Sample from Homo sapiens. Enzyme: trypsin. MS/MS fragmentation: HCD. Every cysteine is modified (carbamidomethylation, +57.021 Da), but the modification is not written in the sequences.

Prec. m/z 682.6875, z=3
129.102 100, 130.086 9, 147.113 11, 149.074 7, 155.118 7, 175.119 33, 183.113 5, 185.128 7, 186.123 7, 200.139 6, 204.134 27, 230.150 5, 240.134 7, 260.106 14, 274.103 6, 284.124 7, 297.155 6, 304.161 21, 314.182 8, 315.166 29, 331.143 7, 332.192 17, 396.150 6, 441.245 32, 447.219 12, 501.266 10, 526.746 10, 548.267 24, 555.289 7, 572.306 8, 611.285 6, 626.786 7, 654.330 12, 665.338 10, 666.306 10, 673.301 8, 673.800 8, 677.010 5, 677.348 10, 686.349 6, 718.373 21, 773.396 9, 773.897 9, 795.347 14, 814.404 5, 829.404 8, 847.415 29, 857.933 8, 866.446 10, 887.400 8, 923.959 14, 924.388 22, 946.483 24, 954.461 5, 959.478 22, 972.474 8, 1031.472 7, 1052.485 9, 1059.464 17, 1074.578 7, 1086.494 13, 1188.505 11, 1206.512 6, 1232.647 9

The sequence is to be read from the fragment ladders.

Since the precursor at m/z 682.6875 has charge 3+, its neutral mass is 2045.041 Da.

y-ion series, C-terminus onward, starting at 19.018 (water plus a proton):
y1 147.113: +128.095 = K
y2 204.134: +57.021 = G
y3 332.192: +128.058 = Q
y4 447.219: +115.027 = maybe D
y5 548.267: +101.048 = T
y7 718.373: +170.106 = maybe A + V, or G + L/I; order not shown
y8 847.415: +129.042 = E
y9 946.483: +99.068 = V
y10 1074.578: +128.095 = K
y12 1232.647: +158.069 = maybe A + S, or G + T; order not shown
From the final y ion to the full peptide (MH+): 813.40 = unidentified residues

The b series goes from the N-terminus, and its starting value is a proton (1.007):
b2 200.139: +199.132 = maybe A + K; order not shown
b3 315.166: +115.027 = D
b5 501.266: +186.100 = maybe S + V; order not shown
b6 572.306: +71.040 = A
b7 686.349: +114.043 = N
b8 814.404: +128.055 = Q
b10 972.474: +158.070 = maybe A + S, or G + T; order not shown

That gives <199.132>D<186.100>ANQ<158.070>KVE<170.106>T<115.027>QGK; these steps do not settle the rest.

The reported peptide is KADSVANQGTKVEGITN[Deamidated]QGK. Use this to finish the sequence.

- KA: calculated 199.132, observed 199.132
- SV: calculated 186.100, observed 186.100
- GT: calculated 158.069, observed 158.070
- GI: calculated 170.106, observed 170.106
- N[Deamidated]: calculated 115.027, observed 115.027
Whole peptide: calculated 2045.039 Da, measured 2045.041.

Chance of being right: 99%
Identified fragments: y1 (147.113), y2 (204.134), y3 (332.192), y4 (447.219), y5 (548.267), y7 (718.373), y8 (847.415), y9 (946.483), y10 (1074.578), y12 (1232.647), y15²⁺ (773.396), y17²⁺ (866.446), y18²⁺ (923.959), y19²⁺ (959.478), b2 (200.139), b3 (315.166), b5 (501.266), b6 (572.306), b7 (686.349), b8 (814.404), b10 (972.474), b17²⁺ (857.933), y1-H2O (129.102), y1-NH3 (130.086), y2-H2O (186.123), y3-H2O (314.182), y8-H2O (829.404), b2-NH3 (183.113), b3-H2O (297.155), b10-H2O (954.461), prec-NH3³⁺ (677.010), int. TK (230.150), int. ADS (274.103), prec-NH3³⁺ isotope (677.348), y15²⁺ isotope (773.897)